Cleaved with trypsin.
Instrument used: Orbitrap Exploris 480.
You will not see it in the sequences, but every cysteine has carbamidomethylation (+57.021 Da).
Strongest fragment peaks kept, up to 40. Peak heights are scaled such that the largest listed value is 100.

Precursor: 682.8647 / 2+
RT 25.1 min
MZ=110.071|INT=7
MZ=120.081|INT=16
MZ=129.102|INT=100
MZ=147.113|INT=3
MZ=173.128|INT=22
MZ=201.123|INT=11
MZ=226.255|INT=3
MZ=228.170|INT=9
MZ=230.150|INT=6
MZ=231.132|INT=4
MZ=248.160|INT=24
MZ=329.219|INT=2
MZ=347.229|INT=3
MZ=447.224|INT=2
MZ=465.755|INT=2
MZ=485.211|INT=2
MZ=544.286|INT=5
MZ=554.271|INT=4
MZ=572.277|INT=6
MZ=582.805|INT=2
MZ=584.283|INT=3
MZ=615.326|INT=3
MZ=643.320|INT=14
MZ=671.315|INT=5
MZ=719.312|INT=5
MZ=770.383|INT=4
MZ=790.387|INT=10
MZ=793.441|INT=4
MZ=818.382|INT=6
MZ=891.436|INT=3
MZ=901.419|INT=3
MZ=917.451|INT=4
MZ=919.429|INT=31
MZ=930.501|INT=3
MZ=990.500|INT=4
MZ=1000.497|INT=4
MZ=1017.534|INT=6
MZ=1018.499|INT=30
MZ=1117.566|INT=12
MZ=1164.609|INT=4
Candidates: {"SLFSHAFEVVKT": 0.99}
Calculated monoisotopic mass: 1363.7136 Da; Cleavages seen: 9 of 11; Order taken from the database: S1-L2, K11-T12
Labelled peaks: 919.43 -> b8, 1018.50 -> b9, 248.16 -> y2, 173.13 -> a2, 120.08 -> imm(F), 643.32 -> b6, 1117.57 -> b10, 201.12 -> b2, 790.39 -> b7, 228.17 -> internal VK, 110.07 -> imm(H), 572.28 -> b5, 230.15 -> y2-H2O, 1017.53 -> y9, 544.29 -> a5, 990.50 -> a9, 793.44 -> y7, 554.27 -> b5-H2O, 1164.61 -> y10, 231.13 -> y2-NH3, 930.50 -> y8, 347.23 -> y3, 891.44 -> a8, 615.33 -> a6, 901.42 -> b8-H2O, 465.76 -> y8++, 485.21 -> internal HAFE, 447.22 -> internal AFEV, 329.22 -> y3-H2O, 582.81 -> y10++